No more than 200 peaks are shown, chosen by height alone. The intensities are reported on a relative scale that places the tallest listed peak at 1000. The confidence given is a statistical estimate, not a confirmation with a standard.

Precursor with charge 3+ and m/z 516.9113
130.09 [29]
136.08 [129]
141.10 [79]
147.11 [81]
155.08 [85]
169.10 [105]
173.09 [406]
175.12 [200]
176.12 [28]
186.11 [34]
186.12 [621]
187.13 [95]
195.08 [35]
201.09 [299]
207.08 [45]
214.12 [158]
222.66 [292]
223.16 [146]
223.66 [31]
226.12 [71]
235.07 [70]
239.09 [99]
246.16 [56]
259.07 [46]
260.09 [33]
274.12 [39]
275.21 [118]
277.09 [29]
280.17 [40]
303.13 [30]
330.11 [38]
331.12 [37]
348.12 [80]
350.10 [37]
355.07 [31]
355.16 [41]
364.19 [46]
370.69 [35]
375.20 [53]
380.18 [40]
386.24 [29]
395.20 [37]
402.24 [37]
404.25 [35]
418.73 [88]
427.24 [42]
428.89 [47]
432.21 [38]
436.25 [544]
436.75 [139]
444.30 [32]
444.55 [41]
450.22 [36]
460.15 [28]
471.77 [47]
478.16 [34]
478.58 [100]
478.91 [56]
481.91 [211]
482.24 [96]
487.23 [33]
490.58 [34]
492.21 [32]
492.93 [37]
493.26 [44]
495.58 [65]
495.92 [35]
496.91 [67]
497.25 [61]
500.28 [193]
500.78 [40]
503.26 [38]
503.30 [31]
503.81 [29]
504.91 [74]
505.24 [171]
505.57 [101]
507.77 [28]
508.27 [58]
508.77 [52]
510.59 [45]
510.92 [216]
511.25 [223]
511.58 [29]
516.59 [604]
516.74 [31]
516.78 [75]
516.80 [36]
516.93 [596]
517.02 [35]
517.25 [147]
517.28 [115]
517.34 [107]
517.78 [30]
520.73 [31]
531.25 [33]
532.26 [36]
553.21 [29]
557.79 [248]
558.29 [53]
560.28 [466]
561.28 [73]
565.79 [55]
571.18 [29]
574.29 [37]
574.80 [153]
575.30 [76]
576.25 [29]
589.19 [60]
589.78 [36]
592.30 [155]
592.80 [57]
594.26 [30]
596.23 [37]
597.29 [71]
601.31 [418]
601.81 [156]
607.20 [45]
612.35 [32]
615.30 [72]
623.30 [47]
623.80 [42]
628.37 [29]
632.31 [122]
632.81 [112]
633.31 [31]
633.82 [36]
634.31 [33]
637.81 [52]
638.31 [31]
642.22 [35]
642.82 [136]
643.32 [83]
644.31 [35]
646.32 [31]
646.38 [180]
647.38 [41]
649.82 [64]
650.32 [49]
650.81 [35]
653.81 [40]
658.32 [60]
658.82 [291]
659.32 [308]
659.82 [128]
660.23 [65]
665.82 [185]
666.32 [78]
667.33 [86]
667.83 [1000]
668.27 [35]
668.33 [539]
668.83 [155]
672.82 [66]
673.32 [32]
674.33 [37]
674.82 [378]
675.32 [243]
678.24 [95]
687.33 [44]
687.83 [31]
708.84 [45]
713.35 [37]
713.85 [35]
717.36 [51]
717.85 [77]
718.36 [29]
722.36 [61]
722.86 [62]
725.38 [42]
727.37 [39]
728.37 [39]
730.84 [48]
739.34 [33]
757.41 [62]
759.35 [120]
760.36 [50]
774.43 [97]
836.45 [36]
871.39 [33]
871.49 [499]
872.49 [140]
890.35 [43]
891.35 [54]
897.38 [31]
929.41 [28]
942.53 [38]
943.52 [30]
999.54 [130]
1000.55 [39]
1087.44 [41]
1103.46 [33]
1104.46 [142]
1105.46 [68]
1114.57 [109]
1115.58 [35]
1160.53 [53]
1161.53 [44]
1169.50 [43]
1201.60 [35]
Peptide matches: {"AEM[Oxidation]SN[Deamidated]GAPQELEKK": "99%"}
Mods: oxidation on M3 and deamidation on N5
Precursor mass error: -1.1 ppm
Bonds covered: 12 of 13
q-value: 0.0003
Neutral mass: 1547.712 Da
Order not fixed by the main ion series: E10-L11
Peaks accounted for:
ion	m/z
y1-NH3	130.09
y1	147.11
a2	173.09
b2	201.09
int(GAP)	226.12
int(SN[Deamidated]G)	260.09
y2	275.21
b3-H2O	330.11
int(SN[Deamidated]GA)	331.12
b3	348.12
int(M[Oxidation]SN[Deamidated])	350.10
int(PQE)	355.16
y3-H2O	386.24
y3	404.25
y7-H2O 2+	427.24
y7 2+	436.25
y7 2+ M+1	436.75
y12 3+	450.22
y8 2+	471.77
p-CH4SO 3+	495.58
y9 2+	500.28
y9 2+ M+1	500.78
y10 2+	557.79
y10 2+ M+1	558.29
b6-H2O	589.19
y11-H2O 2+	592.30
y11-H2O 2+ M+1	592.80
int(PQELE)	597.29
y11 2+	601.31
y11 2+ M+1	601.81
b6	607.20
y5-H2O	628.37
y12-CH4SO 2+	642.82
y12-CH4SO 2+ M+1	643.32
y5	646.38
y5 M+1	647.38
b7-H2O	660.23
y12-H2O 2+	665.82
y12-H2O 2+ M+1	666.32
y12 2+	674.82
y12 2+ M+1	675.32
b7	678.24
int(PQELEK)	725.38
y13 2+	739.34
y6-NH3	757.41
y6	774.43
y7	871.49
y7 M+1	872.49
y8	942.53
y9	999.54
y9 M+1	1000.55
y10	1114.57
y10 M+1	1115.58
y11	1201.60

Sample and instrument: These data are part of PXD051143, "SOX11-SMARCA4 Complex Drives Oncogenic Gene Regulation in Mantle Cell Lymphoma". The sample material stems from Homo sapiens. Sample conditions: strain: JVM2; material: nuclear protein extract; genotype: BioID2-SOX11 fusion; treatment: doxycycline 0.1 ug/mL and biotin 50 uM; time: 24 h; extract: streptavidin pull-down of biotinylated proteins. The proteins had been digested by trypsin. Recorded with HCD fragmentation (instrument: Orbitrap Fusion Lumos).